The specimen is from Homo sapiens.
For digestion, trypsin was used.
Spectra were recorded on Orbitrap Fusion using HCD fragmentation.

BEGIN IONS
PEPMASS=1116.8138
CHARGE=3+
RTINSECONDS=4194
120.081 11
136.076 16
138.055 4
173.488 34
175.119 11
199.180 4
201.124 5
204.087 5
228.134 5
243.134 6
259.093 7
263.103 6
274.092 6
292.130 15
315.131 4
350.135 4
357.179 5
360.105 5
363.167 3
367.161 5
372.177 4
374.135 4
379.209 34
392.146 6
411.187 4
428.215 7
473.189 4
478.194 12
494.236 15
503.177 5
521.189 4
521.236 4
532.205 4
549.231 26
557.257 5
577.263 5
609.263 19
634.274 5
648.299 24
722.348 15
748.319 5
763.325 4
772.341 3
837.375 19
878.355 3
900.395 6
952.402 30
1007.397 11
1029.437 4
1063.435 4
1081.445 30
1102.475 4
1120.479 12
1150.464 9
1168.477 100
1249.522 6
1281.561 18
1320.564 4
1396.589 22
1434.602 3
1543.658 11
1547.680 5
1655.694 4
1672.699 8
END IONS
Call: ADYQAVDDEIEANLEEFDISEDDIDDGFR [firm, 99%]
Modifications: none
Theoretical neutral mass: 3347.4113 Da
Mass error: +2.5 ppm
Matched intensity: 85%
Bond coverage: 25 of 28
Source protein: Calpain-2 catalytic subunit (CAPN2, P17655)
Protein positions: 507-535
Stretches of unproven order: A1-Y3, G27-F28
Labelled peaks:
  120.08 imm(F)
  136.08 imm(Y)
  175.12 y1
  201.12 int IS
  228.13 int NL
  243.13 int EI
  259.09 int EE
  263.10 int FD
  292.13 int YQ
  315.13 int EAN
  350.14 b3
  357.18 int NLE
  360.11 int DDE
  363.17 int YQA
  372.18 int EIE
  374.14 int EFD-H2O
  379.21 y3
  392.15 int EFD
  428.22 int IEAN
  473.19 int DDEI
  478.19 b4
  494.24 y4
  521.19 int EEFD
  521.24 a5
  532.21 b5-NH3
  549.23 b5
  609.26 y5
  648.30 b6
  722.35 y6
  763.33 b7
  837.38 y7
  878.36 b8
  952.40 y8
  1007.40 b9
  1063.44 y9-H2O
  1081.45 y9
  1102.48 b10-H2O
  1120.48 b10
  1150.46 y10-H2O
  1168.48 y10
  1249.52 b11
  1281.56 y11
  1320.56 b12
  1396.59 y12
  1434.60 b13
  1543.66 y13
  1547.68 b14
  1672.70 y14